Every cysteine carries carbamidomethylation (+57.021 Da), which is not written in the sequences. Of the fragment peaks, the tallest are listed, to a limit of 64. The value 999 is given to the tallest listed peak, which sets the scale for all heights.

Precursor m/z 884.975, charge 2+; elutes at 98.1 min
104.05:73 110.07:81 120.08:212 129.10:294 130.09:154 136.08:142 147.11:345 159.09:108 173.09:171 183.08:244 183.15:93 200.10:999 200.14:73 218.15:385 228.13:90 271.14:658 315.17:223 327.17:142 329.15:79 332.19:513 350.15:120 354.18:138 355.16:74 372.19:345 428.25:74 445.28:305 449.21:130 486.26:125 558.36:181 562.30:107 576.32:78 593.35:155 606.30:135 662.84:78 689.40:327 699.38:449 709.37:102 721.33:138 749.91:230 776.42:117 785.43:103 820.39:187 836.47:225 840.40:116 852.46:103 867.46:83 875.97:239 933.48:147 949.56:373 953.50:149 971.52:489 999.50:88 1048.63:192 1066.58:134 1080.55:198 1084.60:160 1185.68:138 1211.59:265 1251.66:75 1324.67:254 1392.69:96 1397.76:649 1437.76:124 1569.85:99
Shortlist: {"AQATPDHVLFMLLNAK": "very strong"}
Formula: C80H129N21O22S; Bonds covered: 13 of 15; Source protein: Disco-interacting protein 2 homolog B (DIP2B, Q9P265); Protein positions: 999-1014; Taxon: Homo sapiens; Observed mass: 1767.935 Da; Order not shown by the fragments: A1-Q2, P5-D6
Marked peaks: y1 at 147.11, y2 at 218.15, y3 at 332.19, y4 at 445.28, y5 at 558.36, y6 at 689.40, y7 at 836.47, y8 at 949.56, y9 at 1048.63, y10 at 1185.68, y10++ at 593.35, y12 at 1397.76, y12++ at 699.38, y13++ at 749.91, y14 at 1569.85, y14++ at 785.43, b2 at 200.10, b3 at 271.14, b4 at 372.19, b7 at 721.33, b8 at 820.39, b9 at 933.48, b10 at 1080.55, b11 at 1211.59, b11++ at 606.30, b12 at 1324.67, b12++ at 662.84, b13 at 1437.76, y1-H2O at 129.10, y1-NH3 at 130.09, y2-H2O at 200.14, y3-NH3 at 315.17, y4-NH3 at 428.25, y14-H2O++ at 776.42, b2-NH3 at 183.08, b4-H2O at 354.18, b4-NH3 at 355.16, prec-H2O++ at 875.97, int. AT at 173.09, int. LN at 228.13, int. PDH at 350.15, int. PDHV at 449.21, int. PDHVL at 562.30, int. PDHVLF at 709.37, immonium M at 104.05, immonium H at 110.07, immonium F at 120.08

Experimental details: The analysed material came from Homo sapiens. Recorded for this sample: material: bladder tissue; method: LC-MS/MS, Q Exactive HF. Protease: trypsin. The peptide ions were fragmented by HCD.